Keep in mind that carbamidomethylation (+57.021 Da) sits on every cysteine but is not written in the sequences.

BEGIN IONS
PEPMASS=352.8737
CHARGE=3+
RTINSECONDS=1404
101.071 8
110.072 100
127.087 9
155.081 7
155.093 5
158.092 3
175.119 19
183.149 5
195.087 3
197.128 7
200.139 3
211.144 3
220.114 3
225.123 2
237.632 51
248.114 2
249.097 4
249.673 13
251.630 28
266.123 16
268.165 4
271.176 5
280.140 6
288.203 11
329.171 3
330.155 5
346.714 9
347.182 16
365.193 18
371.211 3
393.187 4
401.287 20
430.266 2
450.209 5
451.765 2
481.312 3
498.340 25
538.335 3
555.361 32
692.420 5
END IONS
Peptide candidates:
* HQVHGPLLR (near certain, 99%)
Calculated mass: 1055.5988 Da | Precursor mass error: +0.4 ppm | Explained intensity: 80% | Cleavages seen: 7 of 8 | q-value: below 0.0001 | Protein: Basement membrane-specific heparan sulfate proteoglycan core protein (HSPG2, P98160) | Protein positions: 2871-2879 | Precursor neutral mass: 1055.599 Da | Stretches of unproven order: H1-Q2
What each peak is:
imm(Q)	101.071
imm(H)	110.072
GP-CO internal	127.087
GP internal	155.081
y(1)-NH3	158.092
y(1)	175.119
PL-CO internal	183.149
HG internal	195.087
PL internal	211.144
b(2)-H2O	248.114
b(2)-NH3	249.097
y(4)²⁺	249.673
b(4)²⁺	251.630
b(2)	266.123
GPL internal	268.165
y(2)-NH3	271.176
b(5)²⁺	280.140
y(2)	288.203
y(6)²⁺	346.714
b(3)-H2O	347.182
b(3)	365.193
y(3)	401.287
y(8)-NH3²⁺	451.765
y(4)-NH3	481.312
y(4)	498.340
y(5)-NH3	538.335
y(5)	555.361
y(6)	692.420

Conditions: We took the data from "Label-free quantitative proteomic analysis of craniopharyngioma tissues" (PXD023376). The sample is from Homo sapiens. Label-free proteomic comparison of the two craniopharyngioma subtypes, adamantinomatous (ACP) and papillary (PCP), using frozen tumor tissue. Six ACP and six PCP tumors were each analysed by single-run LC-MS/MS to find subtype-associated protein changes. Sample conditions: material: tumor tissue; clinical group: papillary craniopharyngioma. Proteolytic enzyme: trypsin. Precursors were fragmented using HCD; instrument: Q Exactive Plus.